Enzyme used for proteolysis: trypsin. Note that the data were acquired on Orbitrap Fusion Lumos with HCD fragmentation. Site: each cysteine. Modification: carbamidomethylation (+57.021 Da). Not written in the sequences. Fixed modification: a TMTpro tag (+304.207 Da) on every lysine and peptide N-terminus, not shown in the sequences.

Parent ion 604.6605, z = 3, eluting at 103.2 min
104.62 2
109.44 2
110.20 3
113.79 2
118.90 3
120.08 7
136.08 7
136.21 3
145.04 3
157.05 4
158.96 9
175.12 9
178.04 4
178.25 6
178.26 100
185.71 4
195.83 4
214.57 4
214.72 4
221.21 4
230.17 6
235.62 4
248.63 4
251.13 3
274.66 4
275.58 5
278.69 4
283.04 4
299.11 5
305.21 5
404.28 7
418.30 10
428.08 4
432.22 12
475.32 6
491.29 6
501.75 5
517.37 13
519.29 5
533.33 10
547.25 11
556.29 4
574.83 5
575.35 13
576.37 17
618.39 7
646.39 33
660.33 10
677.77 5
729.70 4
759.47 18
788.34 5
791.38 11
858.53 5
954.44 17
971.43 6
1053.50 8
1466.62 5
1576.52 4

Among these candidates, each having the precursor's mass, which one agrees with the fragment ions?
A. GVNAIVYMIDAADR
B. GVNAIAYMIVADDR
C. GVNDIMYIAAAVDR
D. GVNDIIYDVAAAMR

The answer is A.

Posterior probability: 98%
Assignments: 136.08 Imm-Y, 175.12 y1, 305.21 intact tag, 432.22 y4, 547.25 y5, 575.35 b3, 618.39 a4, 646.39 b4, 660.33 y6, 759.47 b5, 791.38 y7, 858.53 b6, 954.44 y8, 1053.50 y9